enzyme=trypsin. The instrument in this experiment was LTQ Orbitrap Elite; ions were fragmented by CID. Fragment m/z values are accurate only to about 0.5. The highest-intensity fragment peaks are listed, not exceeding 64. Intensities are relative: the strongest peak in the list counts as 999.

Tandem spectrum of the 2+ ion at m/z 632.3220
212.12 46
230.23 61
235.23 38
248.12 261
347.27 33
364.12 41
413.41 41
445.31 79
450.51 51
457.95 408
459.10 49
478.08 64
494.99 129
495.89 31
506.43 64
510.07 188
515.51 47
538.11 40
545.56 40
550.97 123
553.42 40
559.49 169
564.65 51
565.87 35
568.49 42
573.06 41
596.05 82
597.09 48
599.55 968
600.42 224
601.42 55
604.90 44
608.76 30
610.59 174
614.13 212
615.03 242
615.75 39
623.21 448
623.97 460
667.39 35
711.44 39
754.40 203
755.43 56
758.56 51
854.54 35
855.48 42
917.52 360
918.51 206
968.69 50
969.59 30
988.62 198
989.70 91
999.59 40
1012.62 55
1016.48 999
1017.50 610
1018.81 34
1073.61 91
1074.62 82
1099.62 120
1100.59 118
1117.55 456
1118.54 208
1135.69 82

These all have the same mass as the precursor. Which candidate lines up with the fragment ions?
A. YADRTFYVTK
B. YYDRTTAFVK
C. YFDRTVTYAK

Answer: A
Totals of matched b and y ions: 16 for A, 6 for B and 4 for C.

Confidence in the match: secure
Peak assignments: 248.12 = y2 | 347.27 = y3 | 758.56 = y6 | 457.95 = y7 2+ | 1100.59 = y9 | 550.97 = y9 2+ | 235.23 = b2 | 754.40 = b6 | 917.52 = b7 | 1016.48 = b8 | 1117.55 = b9 | 559.49 = b9 2+ | 230.23 = y2-H2O | 1012.62 = y8-NH3 | 999.59 = b8-NH3 | 1099.62 = b9-H2O | 623.21 = prec-H2O 2+ | 755.43 = b6 M+1 | 918.51 = b7 M+1 | 1017.50 = b8 M+1 | 1118.54 = b9 M+1